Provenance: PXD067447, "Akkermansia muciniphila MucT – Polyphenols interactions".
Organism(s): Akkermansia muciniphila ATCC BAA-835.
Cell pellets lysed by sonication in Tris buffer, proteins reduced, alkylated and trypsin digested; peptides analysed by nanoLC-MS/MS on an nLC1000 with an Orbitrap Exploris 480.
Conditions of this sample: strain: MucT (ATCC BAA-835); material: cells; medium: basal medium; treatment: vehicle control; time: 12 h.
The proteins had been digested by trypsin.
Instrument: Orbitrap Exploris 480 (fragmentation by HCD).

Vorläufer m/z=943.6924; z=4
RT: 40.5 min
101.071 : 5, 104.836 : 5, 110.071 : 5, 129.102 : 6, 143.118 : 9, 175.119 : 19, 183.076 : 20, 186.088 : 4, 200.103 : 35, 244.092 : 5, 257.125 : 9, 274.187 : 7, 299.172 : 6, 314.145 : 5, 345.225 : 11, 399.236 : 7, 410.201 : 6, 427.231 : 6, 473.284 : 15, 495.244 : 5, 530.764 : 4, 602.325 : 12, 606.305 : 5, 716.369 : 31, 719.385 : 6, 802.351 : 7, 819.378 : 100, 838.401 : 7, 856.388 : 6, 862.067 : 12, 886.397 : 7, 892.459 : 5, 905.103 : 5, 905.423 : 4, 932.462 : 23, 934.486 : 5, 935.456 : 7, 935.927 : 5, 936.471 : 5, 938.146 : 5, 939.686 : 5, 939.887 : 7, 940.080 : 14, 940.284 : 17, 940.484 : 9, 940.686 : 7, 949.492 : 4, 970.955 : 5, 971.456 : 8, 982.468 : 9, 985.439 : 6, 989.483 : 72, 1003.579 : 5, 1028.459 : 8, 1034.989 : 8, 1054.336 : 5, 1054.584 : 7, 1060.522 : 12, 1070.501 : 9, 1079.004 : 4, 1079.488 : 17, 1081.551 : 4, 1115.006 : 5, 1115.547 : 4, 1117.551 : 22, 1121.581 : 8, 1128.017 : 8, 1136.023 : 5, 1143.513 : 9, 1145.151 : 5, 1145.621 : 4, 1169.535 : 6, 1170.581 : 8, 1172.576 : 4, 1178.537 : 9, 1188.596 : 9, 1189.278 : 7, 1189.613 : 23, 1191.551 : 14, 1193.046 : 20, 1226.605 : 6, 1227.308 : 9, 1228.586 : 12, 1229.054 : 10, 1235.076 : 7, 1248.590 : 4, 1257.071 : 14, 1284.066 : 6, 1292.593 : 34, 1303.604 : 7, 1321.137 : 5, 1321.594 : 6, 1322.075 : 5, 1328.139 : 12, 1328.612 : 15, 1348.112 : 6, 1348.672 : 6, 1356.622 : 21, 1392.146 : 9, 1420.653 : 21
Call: AQGGIAAVWDRNDSFEDHVADTLDAGAGLCNEQAVR (confident)
Modified residues: none | Elemental formula: C158H243N49O57S | Calculated mass: 3770.7343 Da | Error: +1.6 ppm | Cleavages seen: 22 of 35 | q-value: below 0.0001 | Species: Akkermansia muciniphila
Peak annotations: {"175.119": "y1", "274.187": "y2", "345.225": "y3", "473.284": "y4", "602.325": "y5", "716.369": "y6", "819.378": "y7", "932.462": "y8", "989.483": "y9", "495.244": "y9^2", "1060.522": "y10", "530.764": "y10^2", "1117.551": "y11", "1188.596": "y12", "1303.604": "y13", "1191.551": "y34^3", "200.103": "b2", "257.125": "b3", "314.145": "b4", "427.231": "b5", "985.439": "b18^2", "1034.989": "b19^2", "1070.501": "b20^2", "1128.017": "b21^2", "1178.537": "b22^2", "1235.076": "b23^2", "1292.593": "b24^2", "862.067": "b24^3", "1356.622": "b26^2", "1392.146": "b27^2", "1420.653": "b28^2", "802.351": "y7-NH3", "1170.581": "y12-H2O", "183.076": "b2-NH3", "1169.535": "b22-H2O^2", "1284.066": "b24-NH3^2", "1348.112": "b26-NH3^2", "399.236": "a5", "186.088": "int QG", "244.092": "int NE", "299.172": "int QAV", "101.071": "imm Q", "110.071": "imm H"}